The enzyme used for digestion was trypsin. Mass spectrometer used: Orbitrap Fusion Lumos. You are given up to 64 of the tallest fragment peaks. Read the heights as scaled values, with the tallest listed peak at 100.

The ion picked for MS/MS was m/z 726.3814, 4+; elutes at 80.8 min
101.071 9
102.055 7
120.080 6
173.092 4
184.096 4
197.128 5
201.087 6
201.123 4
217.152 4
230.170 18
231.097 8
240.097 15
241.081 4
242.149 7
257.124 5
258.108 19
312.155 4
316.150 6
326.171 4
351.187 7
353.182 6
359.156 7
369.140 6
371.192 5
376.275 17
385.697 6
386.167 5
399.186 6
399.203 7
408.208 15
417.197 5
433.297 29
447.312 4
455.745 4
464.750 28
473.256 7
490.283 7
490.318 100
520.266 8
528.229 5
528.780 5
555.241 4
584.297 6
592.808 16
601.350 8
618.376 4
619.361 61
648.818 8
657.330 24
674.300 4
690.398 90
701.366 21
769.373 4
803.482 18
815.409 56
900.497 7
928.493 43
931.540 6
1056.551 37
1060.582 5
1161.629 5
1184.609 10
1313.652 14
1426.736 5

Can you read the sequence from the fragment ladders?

The 4+ precursor at m/z 726.3814 corresponds to a neutral mass of 2901.496 Da.

y fragments, read from the C-terminus, starting with one water and one proton (19.018):
y1 376.275: +357.257 = K(+229.16)
y2 433.297: +57.022 = G
y3 490.318: +57.021 = G
y4 619.361: +129.043 = E
y5 690.398: +71.037 = A
y6 803.482: +113.084 = L/I
y7 931.540: +128.058 = Q
y8 1060.582: +129.042 = E
y9 1161.629: +101.047 = T
Last y -> MH+ (whole peptide): 1740.87 = an unread stretch

Start at 1.007 (a proton) and follow the b series from the N-terminus:
b2 473.256: +472.249 = a gap (could be D + Q, or E + N, or G + W, after taking off the terminal +229.16, in either order)
b 701.366: +228.110 = a gap (could be D + L/I, or E + V, or M + P, in either order)
b 815.409: +114.043 = N
b 928.493: +113.084 = L/I
b 1056.551: +128.058 = Q
b 1184.609: +128.058 = Q
b 1313.652: +129.043 = E
b 1426.736: +113.084 = L/I

The complement of y 1161.629 lies 315.15 from b 1426.736: an unread stretch

That gives <gap 472.249><gap 228.110>NLQQEL<gap 315.15>TEQLAEGGK[+229.1629]; these steps do not settle the rest. L stands for leucine or isoleucine, which have the same mass.

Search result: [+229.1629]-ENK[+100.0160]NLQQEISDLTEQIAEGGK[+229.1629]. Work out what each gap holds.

[+229.1629]-EN weighs 472.248, for the gap of 472.249.
K[+100.0160] weighs 228.111, for the gap of 228.110.
SDL weighs 315.143, for the gap of 315.15.
Calculated mass 2901.497 Da; observed 2901.496 Da.

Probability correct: 90%
Ion assignments: y3 = 490.318 | y5 = 690.398 | y4 = 619.361 | b4 = 815.409 | b5 = 928.493 | b6 = 1056.551 | y2 = 433.297 | b5^2 = 464.750 | b8^2 = 657.330 | b3 = 701.366 | int. QE = 258.108 | y6 = 803.482 | whole tag = 230.170 | y1 = 376.275 | b7^2 = 592.808 | b4^2 = 408.208 | int. QE-18 = 240.097 | b8 = 1313.652 | b7 = 1184.609 | imm Q = 101.071 | b6-17^2 = 520.266 | b8-17^2 = 648.818 | int. TE = 231.097 | y4-18 = 601.350 | b4-18^2 = 399.203 | imm E = 102.055 | b3^2 = 351.187 | int. TEQ = 359.156 | b2 = 473.256 | int. LQ = 242.149 | a5 = 900.497 | int. AE = 201.087 | int. QEI-18 = 353.182 | int. ISD = 316.150 | y7 = 931.540 | b7-17^2 = 584.297 | int. QEI = 371.192 | b9 = 1426.736 | int. QQE = 386.167 | int. SDLT = 417.197 | y8 = 1060.582 | int. QQ = 257.124 | b6^2 = 528.780 | y9 = 1161.629 | int. AE-28 = 173.092 | y2^2 = 217.152 | b5-18^2 = 455.745 | int. IS = 201.123